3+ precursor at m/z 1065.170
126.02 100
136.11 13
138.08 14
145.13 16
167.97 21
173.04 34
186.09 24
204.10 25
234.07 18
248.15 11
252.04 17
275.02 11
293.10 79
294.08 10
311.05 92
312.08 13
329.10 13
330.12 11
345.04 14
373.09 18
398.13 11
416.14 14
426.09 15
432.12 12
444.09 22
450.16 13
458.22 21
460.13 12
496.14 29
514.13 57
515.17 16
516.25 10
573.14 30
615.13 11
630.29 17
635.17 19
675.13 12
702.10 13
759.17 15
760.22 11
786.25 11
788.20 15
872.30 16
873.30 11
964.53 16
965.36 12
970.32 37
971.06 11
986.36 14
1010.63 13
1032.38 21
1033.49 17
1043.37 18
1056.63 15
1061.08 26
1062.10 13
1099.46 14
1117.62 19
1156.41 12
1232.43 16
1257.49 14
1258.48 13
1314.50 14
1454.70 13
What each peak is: y2 +TK (248.15), y4 +PL (458.22), y5 +D(+57.02) (630.29), y7 +NK (872.30), y8 +C(+57.02) (1032.38), y10 +SL (1232.43), y17++ (1010.63), y18++ +T (1061.08), y19++ +L (1117.62), y25++ (1454.70), y25+++ (970.32), b2 +TA (173.04), b11-H2O (1156.41), y9++ or y14+++ (573.14), y7 M+1 (873.30), y8 M+1 (1033.49)
Match: TAIPDC(+57.02)SSQLTC(+57.02)AADQELSLC(+57.02)NKD(+57.02)PLTK - 0.35

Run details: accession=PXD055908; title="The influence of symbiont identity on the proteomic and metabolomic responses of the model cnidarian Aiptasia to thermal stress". This one is from Exaiptasia diaphana. Sample conditions: material: host tissue fraction (symbionts removed). Digest: trypsin. The fragmentation method was HCD, and the measurements were made on Orbitrap Fusion Lumos. Fragments were measured at unit resolution, so match them within 0.5 m/z.